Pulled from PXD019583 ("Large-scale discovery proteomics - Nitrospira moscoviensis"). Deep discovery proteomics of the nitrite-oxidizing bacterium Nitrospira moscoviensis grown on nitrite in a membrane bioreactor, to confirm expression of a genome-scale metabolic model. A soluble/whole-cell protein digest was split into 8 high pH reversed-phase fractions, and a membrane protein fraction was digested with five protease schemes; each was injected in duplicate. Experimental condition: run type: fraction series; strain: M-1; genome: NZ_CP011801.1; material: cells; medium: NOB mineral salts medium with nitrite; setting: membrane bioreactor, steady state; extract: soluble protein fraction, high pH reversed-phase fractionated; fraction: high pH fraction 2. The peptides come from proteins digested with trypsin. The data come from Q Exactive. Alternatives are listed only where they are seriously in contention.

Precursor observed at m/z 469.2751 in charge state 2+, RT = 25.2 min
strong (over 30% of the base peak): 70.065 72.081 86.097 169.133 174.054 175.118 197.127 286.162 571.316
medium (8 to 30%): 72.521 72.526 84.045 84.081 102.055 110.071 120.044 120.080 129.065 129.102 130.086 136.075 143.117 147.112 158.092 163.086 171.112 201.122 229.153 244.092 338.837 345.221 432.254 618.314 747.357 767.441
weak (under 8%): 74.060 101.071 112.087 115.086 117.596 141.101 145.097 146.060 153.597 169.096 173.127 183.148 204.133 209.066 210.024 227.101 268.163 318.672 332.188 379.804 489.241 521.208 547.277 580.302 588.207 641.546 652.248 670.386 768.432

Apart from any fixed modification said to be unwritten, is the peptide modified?
Modifications to report: none.

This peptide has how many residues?
Residue count: 9.

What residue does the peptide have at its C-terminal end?
R, arginine.

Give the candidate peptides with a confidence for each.
#1 VAPVPEAVR 98%

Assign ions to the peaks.
70.065 (immonium P) | 571.316 (y(5)) | 72.081 (immonium V) | 286.162 (y(5)^2) | 175.118 (y(1)) | 143.117 (a(2)) | 767.441 (y(7)) | 158.092 (y(1)-NH3) | 171.112 (b(2)) | 84.045 (immonium E-H2O) | 102.055 (immonium E) | 345.221 (y(3)) | 112.087 (immonium R-NH3) | 268.163 (b(3)) | 670.386 (y(6))

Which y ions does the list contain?
y1, y3, y5, y6 and y7.

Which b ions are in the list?
b2 and b3.

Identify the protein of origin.
Putative Type IV pilus assembly protein PilP (NITMOv2_1245, A0A0K2G9P4), residues 47 to 55.

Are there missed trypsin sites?
Missed sites: 0.